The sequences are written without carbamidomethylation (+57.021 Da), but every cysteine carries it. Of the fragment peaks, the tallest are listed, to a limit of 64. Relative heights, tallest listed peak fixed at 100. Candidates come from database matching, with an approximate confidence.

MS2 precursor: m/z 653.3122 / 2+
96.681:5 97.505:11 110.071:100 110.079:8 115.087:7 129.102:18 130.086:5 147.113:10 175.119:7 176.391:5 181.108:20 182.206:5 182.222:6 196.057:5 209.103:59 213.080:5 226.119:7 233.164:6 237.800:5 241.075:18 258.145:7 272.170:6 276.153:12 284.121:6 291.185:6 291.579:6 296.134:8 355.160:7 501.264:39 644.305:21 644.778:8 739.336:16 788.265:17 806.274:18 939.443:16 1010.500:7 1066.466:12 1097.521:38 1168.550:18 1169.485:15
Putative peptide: HASASIGGSEAYR (near certain, 99%)
Elemental formula: C54H84N18O20
Calculated mass: 1304.6109 Da
Precursor error: -0.8 ppm
Share of listed intensity explained: 53%
Backbone bonds with an ion: 6 of 12
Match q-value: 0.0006
Source protein: Peptide chain release factor 1-like, mitochondrial (MTRF1L, Q9UGC7)
Location: 179-191
Taxon: Homo sapiens
Neutral mass: 1304.610 Da
Residues whose order the peaks leave open: S5-I6, G7-Y12
What each peak is: 110.071 = immonium H; 175.119 = y1; 181.108 = a2; 209.103 = b2; 258.145 = int. SIG; 296.134 = b3; 644.305 = prec-H2O²⁺; 739.336 = y7; 939.443 = y9; 1010.500 = y10; 1097.521 = y11; 1168.550 = y12

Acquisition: The study covers Homo sapiens and Mus musculus. Protease used: trypsin. Recorded on Q Exactive.